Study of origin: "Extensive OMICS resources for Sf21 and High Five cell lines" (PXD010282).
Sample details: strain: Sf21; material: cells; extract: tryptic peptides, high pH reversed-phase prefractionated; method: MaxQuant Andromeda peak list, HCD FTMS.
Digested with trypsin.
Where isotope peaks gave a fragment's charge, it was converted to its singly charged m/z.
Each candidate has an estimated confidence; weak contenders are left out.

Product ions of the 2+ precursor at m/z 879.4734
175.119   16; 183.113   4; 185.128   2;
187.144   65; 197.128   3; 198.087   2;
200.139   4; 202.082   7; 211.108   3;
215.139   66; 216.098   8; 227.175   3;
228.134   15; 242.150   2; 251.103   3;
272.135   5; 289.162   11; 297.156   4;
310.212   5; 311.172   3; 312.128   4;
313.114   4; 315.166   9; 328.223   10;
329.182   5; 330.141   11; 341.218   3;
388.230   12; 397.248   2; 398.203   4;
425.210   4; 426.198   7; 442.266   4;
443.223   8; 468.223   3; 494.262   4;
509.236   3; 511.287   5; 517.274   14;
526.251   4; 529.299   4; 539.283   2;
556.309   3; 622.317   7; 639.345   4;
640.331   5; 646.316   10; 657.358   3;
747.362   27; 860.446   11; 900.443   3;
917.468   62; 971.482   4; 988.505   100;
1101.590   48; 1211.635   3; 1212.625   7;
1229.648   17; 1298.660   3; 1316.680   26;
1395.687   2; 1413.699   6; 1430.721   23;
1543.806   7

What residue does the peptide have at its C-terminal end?
It is arginine (R).

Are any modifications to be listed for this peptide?
None to report.

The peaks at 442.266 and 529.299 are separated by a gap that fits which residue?
The spacing of 87.033 matches serine (S), whose residue mass is 87.032.

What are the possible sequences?
TLLNSQIAGLTEEVNR
ID confidence: 0.99

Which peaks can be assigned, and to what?
175.12,y1
185.13,int. IA
187.14,a2
197.13,b2-H2O
198.09,int. SQ-H2O
200.14,int. LN-CO
202.08,int. NS
215.14,b2
216.10,int. SQ
227.18,int. LL
228.13,int. LN
242.15,int. QI
272.14,y2-NH3
289.16,y2
297.16,int. LNS-H2O
310.21,b3-H2O
311.17,int. SQI-H2O
312.13,int. NSQ-H2O
315.17,int. LNS
328.22,b3
329.18,int. SQI
330.14,int. NSQ
341.22,int. LLN
388.23,y3
442.27,b4
443.22,int. LNSQ
511.29,b5-H2O
517.27,y4
529.30,b5
639.35,b6-H2O
640.33,b6-NH3
646.32,y5
657.36,b6
747.36,y6
860.45,y7
900.44,y8-NH3
917.47,y8
971.48,y9-NH3
988.51,y9
1101.59,y10
1211.64,y11-H2O
1212.63,y11-NH3
1229.65,y11
1298.66,y12-H2O
1316.68,y12
1413.70,y13-NH3
1430.72,y13
1543.81,y14

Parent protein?
Nucleoprotein TPR (LOC118272707, A0A9R0D9F8, Spodoptera frugiperda), residues 197 to 212; the same sequence is also encoded elsewhere (other genes: 1).

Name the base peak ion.
The signal at m/z 988.505 corresponds to y9, namely the last 9 residues (AGLTEEVNR), charge 1+.

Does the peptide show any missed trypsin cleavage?
No.

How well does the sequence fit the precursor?
The error is +0.2 ppm, given a calculated m/z of 879.4732.